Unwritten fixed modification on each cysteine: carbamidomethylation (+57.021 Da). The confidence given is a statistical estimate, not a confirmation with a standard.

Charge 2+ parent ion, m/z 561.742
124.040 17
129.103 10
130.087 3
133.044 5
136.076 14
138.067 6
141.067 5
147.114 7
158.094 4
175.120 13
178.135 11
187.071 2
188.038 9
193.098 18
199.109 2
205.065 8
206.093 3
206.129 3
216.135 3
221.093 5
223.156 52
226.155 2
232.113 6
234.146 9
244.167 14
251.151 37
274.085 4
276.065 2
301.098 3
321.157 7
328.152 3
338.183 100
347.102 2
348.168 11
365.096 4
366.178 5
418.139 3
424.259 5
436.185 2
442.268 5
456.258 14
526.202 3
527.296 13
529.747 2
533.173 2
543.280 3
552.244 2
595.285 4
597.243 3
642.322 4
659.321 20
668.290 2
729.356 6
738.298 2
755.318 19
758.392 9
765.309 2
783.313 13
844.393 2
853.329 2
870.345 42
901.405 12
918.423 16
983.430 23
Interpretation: GM[Oxidation]CVGCPTPK
Probability correct: 0.99
Runners-up: none close
Formula: C44H75N13O15S3
Cleavages seen: 6 of 9
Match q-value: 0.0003
Order not shown by the fragments: G1-M2, G5-C6, P7-T8
Ion assignments:
124.040 17 none
129.103 10 y1-18
130.087 3 y1-17
133.044 5 Imm-C(cam)
136.076 14 none
138.067 6 none
141.067 5 b2-64
147.114 7 y1
158.094 4 none
175.120 13 none
178.135 11 none
187.071 2 none
188.038 9 none
193.098 18 none
199.109 2 none
205.065 8 b2
206.093 3 none
206.129 3 none
216.135 3 none
221.093 5 none
223.156 52 none
226.155 2 y2-18
232.113 6 none
234.146 9 none
244.167 14 y2
251.151 37 none
274.085 4 none
276.065 2 none
301.098 3 b3-64
321.157 7 y6-18^2
328.152 3 none
338.183 100 none
347.102 2 none
348.168 11 none
365.096 4 b3
366.178 5 none
418.139 3 none
424.259 5 y4-18
436.185 2 none
442.268 5 y4
456.258 14 none
526.202 3 none
527.296 13 none
529.747 2 prec-64^2
533.173 2 none
543.280 3 none
552.244 2 none
595.285 4 none
597.243 3 none
642.322 4 none
659.321 20 y6
668.290 2 none
729.356 6 none
738.298 2 none
755.318 19 none
758.392 9 y7
765.309 2 none
783.313 13 none
844.393 2 none
853.329 2 none
870.345 42 none
901.405 12 none
918.423 16 y8
983.430 23 none

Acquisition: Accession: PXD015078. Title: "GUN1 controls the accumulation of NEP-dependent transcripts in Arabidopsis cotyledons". This one is from Arabidopsis thaliana. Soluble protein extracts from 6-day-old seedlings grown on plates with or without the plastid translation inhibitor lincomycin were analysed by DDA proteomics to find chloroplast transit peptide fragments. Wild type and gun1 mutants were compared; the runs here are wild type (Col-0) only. Recorded for this sample: strain: Col-0; genotype: wild type; material: seedlings (cotyledons); treatment: lincomycin; time: 6 days after sowing; extract: soluble protein fraction. Digestion protease: trypsin. Analysis was carried out on Q Exactive.